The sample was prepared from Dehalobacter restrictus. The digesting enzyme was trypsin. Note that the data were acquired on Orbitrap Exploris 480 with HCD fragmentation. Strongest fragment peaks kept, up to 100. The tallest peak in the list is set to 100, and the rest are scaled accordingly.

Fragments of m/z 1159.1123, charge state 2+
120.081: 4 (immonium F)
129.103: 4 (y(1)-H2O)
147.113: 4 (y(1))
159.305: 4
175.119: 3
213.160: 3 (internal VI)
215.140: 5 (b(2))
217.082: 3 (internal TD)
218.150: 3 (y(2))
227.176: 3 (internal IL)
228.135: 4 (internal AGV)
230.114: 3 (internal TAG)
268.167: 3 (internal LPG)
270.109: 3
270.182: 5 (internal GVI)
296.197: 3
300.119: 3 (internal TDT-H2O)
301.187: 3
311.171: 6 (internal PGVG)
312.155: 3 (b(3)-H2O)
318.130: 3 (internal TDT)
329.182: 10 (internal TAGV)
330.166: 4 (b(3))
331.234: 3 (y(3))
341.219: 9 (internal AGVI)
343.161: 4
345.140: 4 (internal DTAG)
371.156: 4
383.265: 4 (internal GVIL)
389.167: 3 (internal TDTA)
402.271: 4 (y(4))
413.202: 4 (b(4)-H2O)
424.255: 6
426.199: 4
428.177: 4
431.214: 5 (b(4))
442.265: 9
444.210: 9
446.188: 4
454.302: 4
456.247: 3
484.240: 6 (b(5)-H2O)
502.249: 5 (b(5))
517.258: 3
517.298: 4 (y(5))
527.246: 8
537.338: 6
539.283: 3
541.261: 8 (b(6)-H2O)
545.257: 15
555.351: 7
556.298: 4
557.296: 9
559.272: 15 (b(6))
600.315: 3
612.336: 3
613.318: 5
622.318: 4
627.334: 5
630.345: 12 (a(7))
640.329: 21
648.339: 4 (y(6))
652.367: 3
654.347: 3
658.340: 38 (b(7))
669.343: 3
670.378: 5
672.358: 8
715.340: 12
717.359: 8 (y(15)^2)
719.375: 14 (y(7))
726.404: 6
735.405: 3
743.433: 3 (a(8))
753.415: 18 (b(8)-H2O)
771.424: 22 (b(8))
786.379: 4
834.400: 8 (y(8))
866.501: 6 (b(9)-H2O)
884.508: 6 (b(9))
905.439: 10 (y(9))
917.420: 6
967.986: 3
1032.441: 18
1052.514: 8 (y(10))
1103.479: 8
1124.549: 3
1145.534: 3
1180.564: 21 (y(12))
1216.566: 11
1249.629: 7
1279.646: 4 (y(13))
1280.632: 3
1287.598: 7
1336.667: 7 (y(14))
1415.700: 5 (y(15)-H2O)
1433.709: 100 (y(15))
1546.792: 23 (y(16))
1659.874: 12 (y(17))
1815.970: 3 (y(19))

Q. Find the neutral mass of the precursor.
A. The neutral mass is 2316.210 Da, from (m/z − 1.00728) × 2.

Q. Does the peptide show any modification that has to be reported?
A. None.

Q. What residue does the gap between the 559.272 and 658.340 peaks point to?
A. The observed gap, 99.068, agrees with the residue mass of valine (V), 99.068.

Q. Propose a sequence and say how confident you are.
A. LTDTAGVILPGVGAFADAMDALAK
Match probability: 99%

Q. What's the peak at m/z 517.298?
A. m/z 517.298 represents y(5), namely the last 5 residues (DALAK), charge 1+.

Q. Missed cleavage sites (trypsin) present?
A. No site was missed.